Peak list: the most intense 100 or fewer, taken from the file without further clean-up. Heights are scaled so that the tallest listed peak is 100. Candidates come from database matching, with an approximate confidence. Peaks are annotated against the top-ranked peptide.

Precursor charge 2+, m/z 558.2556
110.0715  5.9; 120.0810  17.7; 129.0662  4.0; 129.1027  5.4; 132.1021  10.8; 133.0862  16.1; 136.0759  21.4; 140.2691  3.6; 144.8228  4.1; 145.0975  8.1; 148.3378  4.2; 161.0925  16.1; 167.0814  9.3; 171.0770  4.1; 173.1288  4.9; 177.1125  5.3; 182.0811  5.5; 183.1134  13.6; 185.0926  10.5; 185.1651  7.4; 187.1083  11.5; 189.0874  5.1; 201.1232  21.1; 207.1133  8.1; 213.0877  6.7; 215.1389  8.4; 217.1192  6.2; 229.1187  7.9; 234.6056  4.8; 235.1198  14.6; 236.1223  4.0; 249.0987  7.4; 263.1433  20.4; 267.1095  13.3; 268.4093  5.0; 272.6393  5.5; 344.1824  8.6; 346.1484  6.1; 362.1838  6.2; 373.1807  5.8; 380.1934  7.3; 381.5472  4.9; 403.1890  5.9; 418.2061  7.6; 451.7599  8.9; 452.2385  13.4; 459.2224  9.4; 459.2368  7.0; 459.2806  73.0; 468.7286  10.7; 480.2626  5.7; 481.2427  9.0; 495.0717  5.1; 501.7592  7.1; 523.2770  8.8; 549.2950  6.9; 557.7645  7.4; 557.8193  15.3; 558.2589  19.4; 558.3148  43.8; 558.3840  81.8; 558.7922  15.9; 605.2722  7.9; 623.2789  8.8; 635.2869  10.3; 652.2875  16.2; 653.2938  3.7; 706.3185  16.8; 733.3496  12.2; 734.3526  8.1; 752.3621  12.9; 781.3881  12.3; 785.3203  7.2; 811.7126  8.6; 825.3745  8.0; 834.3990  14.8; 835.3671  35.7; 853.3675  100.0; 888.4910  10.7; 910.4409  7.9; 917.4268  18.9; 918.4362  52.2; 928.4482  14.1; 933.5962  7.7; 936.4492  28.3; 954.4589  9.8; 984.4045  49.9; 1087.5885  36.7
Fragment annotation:
m/z 132.1021: y1
m/z 263.1433: y2
m/z 267.1095: b2
m/z 380.1934: b3
m/z 623.2789: b5
m/z 853.3675: b7
m/z 984.4045: b8
m/z 249.0987: b2-H2O
m/z 362.1838: b3-H2O
m/z 605.2722: b5-H2O
m/z 706.3185: b6-H2O
m/z 835.3671: b7-H2O
m/z 825.3745: a7
m/z 558.2589: precursor^2+
m/z 110.0715: immonium H
First choice: EHIQDTEMI
Conf.: 99%
Next best: none found
PTMs: none
Chemical formula: C46H74N12O18S
Monoisotopic mass: 1114.4965 Da
Precursor mass error: +0.2 ppm
Share of listed intensity explained: 25%
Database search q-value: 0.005
Neutral mass: 1114.497 Da

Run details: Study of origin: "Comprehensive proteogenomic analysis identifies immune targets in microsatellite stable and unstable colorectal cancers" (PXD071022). Taxon: Homo sapiens. Conditions of this sample: material: primary tumor tissue (colon); clinical group: colorectal adenocarcinoma; extract: HLA class I peptides (W6/32 immunoprecipitation). The peptides went into the measurement without being digested by a protease. The instrument in this experiment was Orbitrap Ascend.